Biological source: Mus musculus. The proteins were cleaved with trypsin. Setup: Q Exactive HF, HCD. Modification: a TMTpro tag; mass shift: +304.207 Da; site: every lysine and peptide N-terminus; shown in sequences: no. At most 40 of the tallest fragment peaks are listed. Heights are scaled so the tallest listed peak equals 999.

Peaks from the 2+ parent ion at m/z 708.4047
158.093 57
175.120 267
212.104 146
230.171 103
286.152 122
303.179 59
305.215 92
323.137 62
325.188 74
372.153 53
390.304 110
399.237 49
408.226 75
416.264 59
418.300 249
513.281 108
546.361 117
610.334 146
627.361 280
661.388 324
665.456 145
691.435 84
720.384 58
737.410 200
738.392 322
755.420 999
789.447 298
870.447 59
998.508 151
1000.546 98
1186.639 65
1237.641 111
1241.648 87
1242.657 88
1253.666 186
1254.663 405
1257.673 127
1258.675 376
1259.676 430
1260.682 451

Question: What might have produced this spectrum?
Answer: LQDQPNIQR [very strong, 99%]

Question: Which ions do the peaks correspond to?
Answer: 158.093 [y1-NH3] | 175.120 [y1] | 212.104 [internal PN] | 286.152 [y2-NH3] | 303.179 [y2] | 305.215 [cleaved tag] | 325.188 [internal PNI] | 372.153 [internal QDQ] | 390.304 [a1] | 399.237 [y3-NH3] | 416.264 [y3] | 418.300 [b1] | 513.281 [y4-NH3] | 546.361 [b2] | 610.334 [y5-NH3] | 627.361 [y5] | 661.388 [b3] | 738.392 [y6-NH3] | 755.420 [y6] | 789.447 [b4] | 870.447 [y7] | 998.508 [y8] | 1000.546 [b6]

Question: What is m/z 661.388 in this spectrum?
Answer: Peak at m/z 661.388, assigned b3: the first 3 residues (LQD), charge 1+.

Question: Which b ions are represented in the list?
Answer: b1, b2, b3, b4 and b6.